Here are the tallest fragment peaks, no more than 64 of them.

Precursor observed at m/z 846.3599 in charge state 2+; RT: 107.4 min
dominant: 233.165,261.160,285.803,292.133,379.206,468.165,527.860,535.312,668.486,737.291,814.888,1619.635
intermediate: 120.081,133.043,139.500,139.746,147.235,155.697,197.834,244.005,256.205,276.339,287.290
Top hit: LFYEEDEAGSATSC[+57.0215]L, 60%
Peak identities: 292.133 is y2, 261.160 is b2, 233.165 is a2, 120.081 is F immonium, 133.043 is C(cam) immonium

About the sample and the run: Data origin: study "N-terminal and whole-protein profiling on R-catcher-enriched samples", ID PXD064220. The sample is from Homo sapiens. The study purifies N-terminally arginylated proteins and their interacting partners from human cell lines (HMEC and T-47D) using the R-catcher affinity reagent. The enriched proteins are profiled by N-terminomics and whole-protein proteomics. These runs are the whole-protein (global) analysis, split into high-pH reversed-phase fractions across four samples. Sample details: material: cell line lysate, R-catcher-enriched proteins; treatment: R-catcher pull-down (N-terminal arginylation binder); extract: whole-protein tryptic digest, high-pH RPLC fractionated; fraction: high-pH fraction 05. Digestion: trypsin. How were the spectra acquired? On Q Exactive, using HCD.